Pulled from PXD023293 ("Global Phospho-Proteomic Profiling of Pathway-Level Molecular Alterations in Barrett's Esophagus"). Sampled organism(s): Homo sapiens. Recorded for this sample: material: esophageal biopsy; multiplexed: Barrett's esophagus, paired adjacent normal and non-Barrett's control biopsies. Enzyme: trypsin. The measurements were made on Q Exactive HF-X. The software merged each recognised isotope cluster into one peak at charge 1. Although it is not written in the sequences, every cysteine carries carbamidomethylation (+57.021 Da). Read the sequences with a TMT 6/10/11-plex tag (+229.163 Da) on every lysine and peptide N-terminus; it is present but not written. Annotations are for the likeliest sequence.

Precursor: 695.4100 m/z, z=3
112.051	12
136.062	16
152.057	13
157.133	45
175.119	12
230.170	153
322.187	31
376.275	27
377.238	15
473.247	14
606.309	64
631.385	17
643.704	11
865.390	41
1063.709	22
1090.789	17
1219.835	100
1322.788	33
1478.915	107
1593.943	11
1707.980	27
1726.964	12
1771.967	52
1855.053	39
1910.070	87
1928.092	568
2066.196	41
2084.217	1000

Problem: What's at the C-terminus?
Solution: K, lysine.

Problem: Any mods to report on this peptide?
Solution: Modifications to report: none.

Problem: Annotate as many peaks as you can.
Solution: y1 376.275, y3 1090.789, y4 1219.835, y7 1478.915, y8 1593.943, y9 1707.980, b1 377.238, b3 606.309, b6 865.390, p 2084.217, whole tag 230.170

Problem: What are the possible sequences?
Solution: FNDGSDEKKK (99%)

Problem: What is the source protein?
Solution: ATP synthase F(1) complex subunit alpha, mitochondrial (ATP5F1A, P25705), residues 232 to 241.

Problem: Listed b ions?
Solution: b1, b3 and b6.

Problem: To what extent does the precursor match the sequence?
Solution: We calculate m/z 695.4101, so the error is -0.2 ppm.